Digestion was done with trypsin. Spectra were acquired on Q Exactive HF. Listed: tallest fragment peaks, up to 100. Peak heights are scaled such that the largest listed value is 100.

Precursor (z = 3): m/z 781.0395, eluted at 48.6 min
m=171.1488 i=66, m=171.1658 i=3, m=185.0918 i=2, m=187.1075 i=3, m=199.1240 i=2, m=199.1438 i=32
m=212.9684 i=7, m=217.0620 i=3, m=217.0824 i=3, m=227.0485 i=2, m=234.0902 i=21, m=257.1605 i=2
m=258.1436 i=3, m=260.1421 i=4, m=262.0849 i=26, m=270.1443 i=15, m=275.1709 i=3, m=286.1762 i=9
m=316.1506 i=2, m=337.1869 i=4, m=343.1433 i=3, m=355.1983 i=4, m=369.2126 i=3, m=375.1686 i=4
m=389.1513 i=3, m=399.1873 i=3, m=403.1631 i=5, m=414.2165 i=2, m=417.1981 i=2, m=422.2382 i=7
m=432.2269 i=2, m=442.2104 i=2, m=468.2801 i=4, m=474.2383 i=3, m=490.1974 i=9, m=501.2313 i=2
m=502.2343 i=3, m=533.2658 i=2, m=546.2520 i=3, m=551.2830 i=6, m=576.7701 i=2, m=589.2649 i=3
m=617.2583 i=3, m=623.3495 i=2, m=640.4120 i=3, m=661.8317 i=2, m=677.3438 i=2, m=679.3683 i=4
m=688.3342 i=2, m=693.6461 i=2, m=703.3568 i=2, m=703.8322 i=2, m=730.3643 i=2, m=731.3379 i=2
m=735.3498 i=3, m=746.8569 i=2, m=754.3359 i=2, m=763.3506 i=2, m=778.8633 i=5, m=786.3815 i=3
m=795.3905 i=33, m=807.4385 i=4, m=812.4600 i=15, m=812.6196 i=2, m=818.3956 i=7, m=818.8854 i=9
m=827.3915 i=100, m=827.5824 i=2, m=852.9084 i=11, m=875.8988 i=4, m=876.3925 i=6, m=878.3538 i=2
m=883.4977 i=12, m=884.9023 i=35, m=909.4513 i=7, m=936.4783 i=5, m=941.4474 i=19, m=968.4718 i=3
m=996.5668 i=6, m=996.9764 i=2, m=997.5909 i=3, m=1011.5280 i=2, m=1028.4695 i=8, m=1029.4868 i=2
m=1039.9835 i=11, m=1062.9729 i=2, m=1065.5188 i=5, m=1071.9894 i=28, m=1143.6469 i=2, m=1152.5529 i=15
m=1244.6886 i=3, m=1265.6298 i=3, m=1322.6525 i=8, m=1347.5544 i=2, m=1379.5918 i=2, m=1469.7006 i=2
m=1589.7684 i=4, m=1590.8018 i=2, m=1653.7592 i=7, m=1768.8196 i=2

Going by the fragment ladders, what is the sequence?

With a charge of 3+, the precursor at m/z 781.0395 amounts to 2340.097 Da as a neutral molecule.

From a start of water plus a proton (19.018), the y ions read from the C-terminal end:
y2 275.1709: +256.1531 = a gap, perhaps K + Q
y3 422.2382: +147.0673 = F
y4 551.2830: +129.0448 = E
y5 679.3683: +128.0853 = K
y6 807.4385: +128.0702 = Q
y7 936.4783: +129.0398 = E
y8 1065.5188: +129.0405 = E
y9 1152.5529: +87.0341 = S
y10 1265.6298: +113.0769 = L/I
y11 1322.6525: +57.0227 = G
y12 1469.7006: +147.0481 = M(+15.99)
y(n) 1768.8196: +299.1190 = an unresolved gap
What is left from the last y ion to MH+: 572.28 = an unresolved gap

b series, N-terminal end first, starting from the mass of a proton (1.007):
b2 199.1438: +198.1365 = perhaps V + V
b3 286.1762: +87.0324 = S
b(n) 688.3342: +402.1580 = an unresolved gap

The complement of y 1768.8196 lies 287.12 from b 286.1762: a gap, perhaps C(+71.04) + L/I, or T + W
The complement of y 1768.8196 lies 115.04 from b 688.3342: D
The complement of y 1469.7006 lies 184.08 from b 688.3342: a gap, perhaps P + S

These singly charged ions give only part of the sequence: <198.1365>S<287.12>D<184.08>M[+15.9949]GLSEEQKEF<256.1531>. L = Leu or Ile.

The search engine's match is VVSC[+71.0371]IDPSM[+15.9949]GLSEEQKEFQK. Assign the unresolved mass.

Gap 198.1365 -> VV (198.137)
Gap 287.12 -> C[+71.0371]I (287.130)
Gap 184.08 -> PS (184.085)
Gap 256.1531 -> QK (256.154)
Whole peptide: calculated 2340.098 Da, measured 2340.097.

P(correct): 0.99
Ion assignments: 275.1709 y2; 422.2382 y3; 551.2830 y4; 679.3683 y5; 807.4385 y6; 936.4783 y7; 1065.5188 y8; 533.2658 y8 2+; 1152.5529 y9; 576.7701 y9 2+; 1265.6298 y10; 1322.6525 y11; 661.8317 y11 2+; 1469.7006 y12; 735.3498 y12 2+; 778.8633 y13 2+; 1653.7592 y14; 827.3915 y14 2+; 1768.8196 y15; 884.9023 y15 2+; 941.4474 y16 2+; 1028.4695 y17 2+; 1071.9894 y18 2+; 199.1438 b2; 286.1762 b3; 688.3342 b6; 257.1605 y2-H2O; 258.1436 y2-NH3; 1589.7684 y14-CH4SO; 795.3905 y14-CH4SO 2+; 818.3956 y14-H2O 2+; 818.8854 y14-NH3 2+; 852.9084 y15-CH4SO 2+; 875.8988 y15-H2O 2+; 876.3925 y15-NH3 2+; 909.4513 y16-CH4SO 2+; 1039.9835 y18-CH4SO 2+; 1062.9729 y18-H2O 2+; 442.2104 b4-H2O; 171.1488 a2; 185.0918 internal PS; 187.1075 internal VS; 217.0824 internal SE; 234.0902 internal SC[+71.0371]-CO; 262.0849 internal SC[+71.0371]; 375.1686 internal SC[+71.0371]I; 389.1513 internal PSM[+15.9949]G; 403.1631 internal C[+71.0371]ID; 474.2383 internal VSC[+71.0371]I; 490.1974 internal SC[+71.0371]ID; 502.2343 internal PSM[+15.9949]GL; 589.2649 internal PSM[+15.9949]GLS